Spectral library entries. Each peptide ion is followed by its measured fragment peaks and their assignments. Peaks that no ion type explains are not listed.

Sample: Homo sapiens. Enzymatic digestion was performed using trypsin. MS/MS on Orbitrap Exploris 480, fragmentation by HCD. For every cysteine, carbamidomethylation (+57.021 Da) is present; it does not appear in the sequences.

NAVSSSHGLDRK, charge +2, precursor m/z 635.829
mz:129.102 int:65 y1-H2O
mz:158.093 int:429 a2
mz:186.088 int:771 b2
mz:187.109 int:46 internal VS
mz:257.162 int:46 a3
mz:267.145 int:61 b3-H2O
mz:268.130 int:85 b3-NH3
mz:285.156 int:393 b3
mz:303.214 int:191 y2
mz:363.207 int:40 y6 2+
mz:372.187 int:55 b4
mz:450.236 int:42 y8 2+
mz:484.748 int:39 y9-H2O 2+
mz:493.754 int:267 y9 2+
mz:534.286 int:62 y10-H2O 2+
mz:543.289 int:282 y10 2+
mz:578.806 int:145 y11 2+
mz:588.348 int:234 y5
mz:626.820 int:106 precursor-H2O 2+
mz:627.319 int:190 precursor-NH3 2+
mz:725.403 int:198 y6
mz:812.438 int:159 y7
mz:899.470 int:237 y8
mz:986.502 int:999 y9
mz:1085.570 int:216 y10
ID confidence: 99%

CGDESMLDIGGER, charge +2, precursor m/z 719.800
mz:133.043 int:439 a1
mz:175.119 int:328 y1
mz:190.064 int:126 a2
mz:199.072 int:84 internal ES-H2O
mz:217.082 int:87 internal ES
mz:218.060 int:385 b2
mz:245.077 int:139 internal DE
mz:315.076 int:74 b3-H2O
mz:332.107 int:61 internal DES
mz:333.086 int:794 b3
mz:401.178 int:61 y4-NH3
mz:418.205 int:529 y4
mz:434.134 int:69 a4
mz:462.127 int:166 b4
mz:531.154 int:91 b5-H2O
mz:531.288 int:795 y5
mz:646.315 int:669 y6
mz:759.399 int:709 y7
mz:890.444 int:595 y8
mz:977.472 int:999 y9
mz:1088.510 int:104 y10-H2O
mz:1106.516 int:360 y10
mz:1221.538 int:336 y11
mz:1278.565 int:211 y12
ID confidence: 99%

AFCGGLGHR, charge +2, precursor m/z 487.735
mz:120.081 int:721 imm F
mz:133.043 int:418 imm C(cam)
mz:143.118 int:51 internal GL-CO
mz:171.113 int:237 internal GL
mz:175.119 int:277 y1
mz:191.118 int:723 a2
mz:219.112 int:137 b2
mz:275.081 int:66 internal CGG
mz:369.199 int:179 y3
mz:370.166 int:162 y7-NH3 2+
mz:378.682 int:258 y7 2+
mz:452.212 int:79 y8 2+
mz:482.281 int:73 y4
mz:539.305 int:168 y5
mz:579.298 int:65 y6-NH3
mz:596.325 int:805 y6
mz:739.334 int:96 y7-NH3
mz:756.356 int:999 y7
ID confidence: 99%